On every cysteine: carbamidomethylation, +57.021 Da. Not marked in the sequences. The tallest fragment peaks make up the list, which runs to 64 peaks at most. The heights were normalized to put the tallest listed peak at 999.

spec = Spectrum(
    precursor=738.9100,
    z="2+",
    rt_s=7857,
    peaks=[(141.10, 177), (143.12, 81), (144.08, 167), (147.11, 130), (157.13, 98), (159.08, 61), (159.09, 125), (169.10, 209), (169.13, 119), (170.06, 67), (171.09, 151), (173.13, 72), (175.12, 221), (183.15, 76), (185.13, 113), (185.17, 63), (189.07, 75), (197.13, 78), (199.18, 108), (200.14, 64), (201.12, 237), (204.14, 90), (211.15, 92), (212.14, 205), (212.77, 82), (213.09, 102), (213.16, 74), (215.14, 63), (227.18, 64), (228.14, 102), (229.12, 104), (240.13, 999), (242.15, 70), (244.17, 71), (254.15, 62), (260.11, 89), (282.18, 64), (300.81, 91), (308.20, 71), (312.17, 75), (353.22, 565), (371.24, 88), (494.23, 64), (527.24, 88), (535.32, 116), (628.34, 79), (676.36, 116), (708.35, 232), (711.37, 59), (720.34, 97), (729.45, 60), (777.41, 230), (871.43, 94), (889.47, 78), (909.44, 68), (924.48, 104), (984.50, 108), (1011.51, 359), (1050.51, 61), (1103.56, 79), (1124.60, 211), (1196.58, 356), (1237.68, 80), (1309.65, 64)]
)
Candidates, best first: {"[+26.0157]-VNLLSFTGSTQVGK": 0.85}
PTMs: an acetaldehyde adduct on the N-terminus; Bonds covered: 8 of 13; From protein: Alpha-aminoadipic semialdehyde dehydrogenase (Aldh7a1, Q64057); Organism: Rattus norvegicus; Measured neutral mass: 1475.805 Da; Order not fixed by the main ion series: V1-N2, G8-V12
Assigned peaks:
- 147.11: y1+
- 204.14: y2+
- 212.14: a2+
- 240.13: b2+
- 353.22: b3+
- 676.36: y7+
- 777.41: y8+
- 924.48: y9+
- 1011.51: y10+
- 1124.60: y11+
- 1237.68: y12+

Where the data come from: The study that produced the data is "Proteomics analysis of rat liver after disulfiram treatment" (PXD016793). Organism: Rattus norvegicus. The sample: strain: Sprague-Dawley; material: liver; treatment: disulfiram; dose: 100 mg/kg body weight; medium: standard diet; time: 12 weeks. Peptides were produced with trypsin as the protease. Instrument: Q Exactive; fragmentation: HCD.